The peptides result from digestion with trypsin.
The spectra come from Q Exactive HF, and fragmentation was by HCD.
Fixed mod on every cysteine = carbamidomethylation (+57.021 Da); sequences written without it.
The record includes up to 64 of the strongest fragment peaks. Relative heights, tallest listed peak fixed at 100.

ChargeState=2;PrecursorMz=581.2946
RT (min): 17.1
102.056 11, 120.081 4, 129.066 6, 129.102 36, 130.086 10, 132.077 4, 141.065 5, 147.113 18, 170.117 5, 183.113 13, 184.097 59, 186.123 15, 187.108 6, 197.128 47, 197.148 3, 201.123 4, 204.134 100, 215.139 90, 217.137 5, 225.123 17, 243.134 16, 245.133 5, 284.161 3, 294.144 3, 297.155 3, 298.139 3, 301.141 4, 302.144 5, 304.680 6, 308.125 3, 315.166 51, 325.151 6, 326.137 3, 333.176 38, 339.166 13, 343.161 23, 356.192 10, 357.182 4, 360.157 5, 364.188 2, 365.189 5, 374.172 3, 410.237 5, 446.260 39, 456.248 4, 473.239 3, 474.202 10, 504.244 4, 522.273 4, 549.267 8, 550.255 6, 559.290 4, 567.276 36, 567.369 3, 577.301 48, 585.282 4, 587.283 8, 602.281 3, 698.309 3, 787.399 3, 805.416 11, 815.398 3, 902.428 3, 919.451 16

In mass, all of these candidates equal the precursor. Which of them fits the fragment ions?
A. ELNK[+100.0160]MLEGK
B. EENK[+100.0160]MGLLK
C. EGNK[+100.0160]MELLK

A, peptide ELNK[+100.0160]MLEGK. For the b and y ions, the match counts are 9 for A, 1 for B and 1 for C.

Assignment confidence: 0.99
Fragment assignments:
- 147.113: y1
- 204.134: y2
- 333.176: y3
- 446.260: y4
- 577.301: y5
- 805.416: y6
- 919.451: y7
- 243.134: b2
- 585.282: b4
- 129.102: y1-H2O
- 130.086: y1-NH3
- 186.123: y2-H2O
- 187.108: y2-NH3
- 315.166: y3-H2O
- 559.290: y5-H2O
- 787.399: y6-H2O
- 902.428: y7-NH3
- 225.123: b2-H2O
- 339.166: b3-H2O
- 567.276: b4-H2O
- 102.056: a1
- 215.139: a2
- 217.137: int(ML-CO)
- 245.133: int(ML)
- 343.161: int(NK[+100.0160])
- 360.157: int(K[+100.0160]M)
- 374.172: int(MLE)
- 456.248: int(LNK[+100.0160])
- 473.239: int(K[+100.0160]ML)
- 474.202: int(NK[+100.0160]M)
- 587.283: int(LNK[+100.0160]M)
- 602.281: int(K[+100.0160]MLE)